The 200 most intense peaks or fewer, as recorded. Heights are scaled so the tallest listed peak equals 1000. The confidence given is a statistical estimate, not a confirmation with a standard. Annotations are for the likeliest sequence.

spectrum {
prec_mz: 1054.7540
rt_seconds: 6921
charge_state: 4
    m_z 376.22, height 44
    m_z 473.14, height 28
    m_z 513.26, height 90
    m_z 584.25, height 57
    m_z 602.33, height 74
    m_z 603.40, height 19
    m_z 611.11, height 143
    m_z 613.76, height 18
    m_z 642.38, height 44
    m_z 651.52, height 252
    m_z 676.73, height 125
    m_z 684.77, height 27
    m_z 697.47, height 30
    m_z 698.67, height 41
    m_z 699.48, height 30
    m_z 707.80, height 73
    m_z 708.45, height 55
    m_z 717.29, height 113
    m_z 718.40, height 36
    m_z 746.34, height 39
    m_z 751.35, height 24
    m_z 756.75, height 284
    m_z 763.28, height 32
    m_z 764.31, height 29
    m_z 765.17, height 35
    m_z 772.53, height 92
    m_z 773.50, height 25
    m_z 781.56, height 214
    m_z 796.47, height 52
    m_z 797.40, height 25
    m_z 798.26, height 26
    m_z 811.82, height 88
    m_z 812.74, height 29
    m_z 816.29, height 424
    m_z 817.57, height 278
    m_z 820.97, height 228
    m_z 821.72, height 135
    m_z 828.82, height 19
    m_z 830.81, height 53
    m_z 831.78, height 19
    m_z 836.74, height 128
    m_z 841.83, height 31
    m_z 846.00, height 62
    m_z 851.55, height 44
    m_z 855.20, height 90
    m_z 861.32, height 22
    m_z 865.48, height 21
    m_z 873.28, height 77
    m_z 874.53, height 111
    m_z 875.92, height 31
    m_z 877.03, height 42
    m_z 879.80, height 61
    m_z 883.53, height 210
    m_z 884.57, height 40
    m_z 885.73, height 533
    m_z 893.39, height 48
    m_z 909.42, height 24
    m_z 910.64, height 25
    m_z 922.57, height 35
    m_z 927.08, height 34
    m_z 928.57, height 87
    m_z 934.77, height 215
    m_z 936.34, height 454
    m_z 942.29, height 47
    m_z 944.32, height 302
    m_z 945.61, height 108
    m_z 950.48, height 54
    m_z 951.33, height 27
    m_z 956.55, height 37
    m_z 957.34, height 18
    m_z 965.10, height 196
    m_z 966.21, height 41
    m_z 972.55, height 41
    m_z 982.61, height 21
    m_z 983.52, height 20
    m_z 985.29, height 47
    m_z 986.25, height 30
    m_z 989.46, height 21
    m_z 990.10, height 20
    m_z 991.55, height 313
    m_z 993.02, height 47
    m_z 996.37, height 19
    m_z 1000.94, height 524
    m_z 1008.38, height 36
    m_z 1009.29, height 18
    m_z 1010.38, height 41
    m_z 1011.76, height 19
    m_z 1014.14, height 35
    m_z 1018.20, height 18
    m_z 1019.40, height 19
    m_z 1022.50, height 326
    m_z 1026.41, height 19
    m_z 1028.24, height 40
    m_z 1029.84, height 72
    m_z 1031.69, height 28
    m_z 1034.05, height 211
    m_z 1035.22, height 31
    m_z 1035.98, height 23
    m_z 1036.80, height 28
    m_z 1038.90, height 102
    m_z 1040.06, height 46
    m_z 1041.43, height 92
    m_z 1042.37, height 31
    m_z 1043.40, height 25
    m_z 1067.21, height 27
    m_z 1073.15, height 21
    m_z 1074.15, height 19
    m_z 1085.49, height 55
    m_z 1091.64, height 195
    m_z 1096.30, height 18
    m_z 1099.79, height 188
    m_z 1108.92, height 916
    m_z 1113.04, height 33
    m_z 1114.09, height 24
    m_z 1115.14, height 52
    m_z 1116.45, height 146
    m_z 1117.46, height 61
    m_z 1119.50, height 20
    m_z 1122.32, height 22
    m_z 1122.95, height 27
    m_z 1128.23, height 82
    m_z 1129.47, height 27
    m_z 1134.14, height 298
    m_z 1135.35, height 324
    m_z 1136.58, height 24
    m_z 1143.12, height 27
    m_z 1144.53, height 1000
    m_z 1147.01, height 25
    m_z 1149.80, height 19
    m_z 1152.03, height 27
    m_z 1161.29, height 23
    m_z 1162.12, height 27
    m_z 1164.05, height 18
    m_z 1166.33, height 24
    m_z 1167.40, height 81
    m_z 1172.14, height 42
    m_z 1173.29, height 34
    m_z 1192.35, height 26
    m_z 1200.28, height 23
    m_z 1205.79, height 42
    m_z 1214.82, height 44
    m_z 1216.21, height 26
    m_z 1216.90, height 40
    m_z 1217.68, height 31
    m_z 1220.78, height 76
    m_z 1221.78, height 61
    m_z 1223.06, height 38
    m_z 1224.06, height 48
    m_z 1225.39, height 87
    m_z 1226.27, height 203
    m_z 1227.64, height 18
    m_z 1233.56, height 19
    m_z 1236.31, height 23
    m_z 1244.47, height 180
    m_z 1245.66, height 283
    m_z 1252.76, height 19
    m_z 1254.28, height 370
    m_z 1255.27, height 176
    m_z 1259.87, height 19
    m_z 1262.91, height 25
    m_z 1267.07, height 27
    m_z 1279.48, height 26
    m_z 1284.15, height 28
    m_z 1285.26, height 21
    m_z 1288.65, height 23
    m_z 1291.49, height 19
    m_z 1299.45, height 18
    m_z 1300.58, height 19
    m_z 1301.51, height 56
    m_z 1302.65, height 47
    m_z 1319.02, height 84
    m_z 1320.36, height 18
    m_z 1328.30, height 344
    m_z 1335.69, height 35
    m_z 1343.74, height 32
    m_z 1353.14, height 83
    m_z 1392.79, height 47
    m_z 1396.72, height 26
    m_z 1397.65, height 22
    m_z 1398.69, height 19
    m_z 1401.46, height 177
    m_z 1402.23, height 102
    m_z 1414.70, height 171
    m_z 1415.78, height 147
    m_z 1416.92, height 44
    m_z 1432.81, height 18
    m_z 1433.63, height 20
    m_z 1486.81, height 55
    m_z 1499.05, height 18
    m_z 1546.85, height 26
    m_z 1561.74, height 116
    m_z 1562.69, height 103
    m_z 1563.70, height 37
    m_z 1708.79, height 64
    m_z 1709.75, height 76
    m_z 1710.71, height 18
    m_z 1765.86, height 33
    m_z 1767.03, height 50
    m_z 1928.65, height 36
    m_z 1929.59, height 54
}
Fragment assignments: no assignments
Proposed sequence: unknown

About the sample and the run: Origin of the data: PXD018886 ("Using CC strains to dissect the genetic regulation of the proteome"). The sample was obtained from Mus musculus. The sample: material: liver; strain: Collaborative Cross inbred strains (mixed); mixed: 10 Collaborative Cross mice of both sexes plus pooled reference channel. The proteins underwent trypsin digestion. Instrument used: Orbitrap Fusion Lumos. Fragmentation used: CID. Fragments were measured at unit resolution, so match them within 0.5 m/z.